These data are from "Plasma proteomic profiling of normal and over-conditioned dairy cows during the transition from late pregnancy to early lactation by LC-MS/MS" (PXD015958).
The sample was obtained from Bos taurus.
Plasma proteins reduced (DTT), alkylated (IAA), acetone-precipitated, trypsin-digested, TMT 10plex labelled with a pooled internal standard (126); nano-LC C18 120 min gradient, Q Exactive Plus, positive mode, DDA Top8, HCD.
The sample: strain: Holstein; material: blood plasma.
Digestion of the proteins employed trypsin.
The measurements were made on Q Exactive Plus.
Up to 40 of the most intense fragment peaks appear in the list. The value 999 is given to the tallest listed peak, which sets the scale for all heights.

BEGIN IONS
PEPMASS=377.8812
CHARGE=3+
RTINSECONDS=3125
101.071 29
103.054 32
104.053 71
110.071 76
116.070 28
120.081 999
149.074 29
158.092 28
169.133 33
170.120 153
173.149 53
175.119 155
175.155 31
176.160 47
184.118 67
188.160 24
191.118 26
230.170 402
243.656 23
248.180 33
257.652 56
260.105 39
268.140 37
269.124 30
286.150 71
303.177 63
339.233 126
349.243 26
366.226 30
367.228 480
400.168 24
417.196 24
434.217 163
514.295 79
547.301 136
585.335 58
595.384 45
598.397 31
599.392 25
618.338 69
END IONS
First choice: [TMT6plex]-HFALMQR
Estimated confidence: 0.99
Modifications: a TMT 6/10/11-plex tag on the N-terminus; Formula: C48[13C]4H83N14[15N]O11S; Calculated mass: 1130.6222 Da; Precursor mass error: -0.4 ppm; Matched intensity: 80%; Bond coverage: 6 of 6; Taxon: Bos taurus; Precursor neutral mass: 1130.622 Da; Order not shown by the fragments: none
Explained peaks:
mz,ion
120.081,imm F
367.228,b1
230.170,tag ion
434.217,y3
175.119,y1
547.301,y4
339.233,a1
514.295,b2
110.071,imm H
286.150,y2-17
104.053,imm M
618.338,y5
184.118,b1^2+
303.177,y2
585.335,b3
257.652,b2^2+
260.105,int. MQ
101.071,imm Q
158.092,y1-17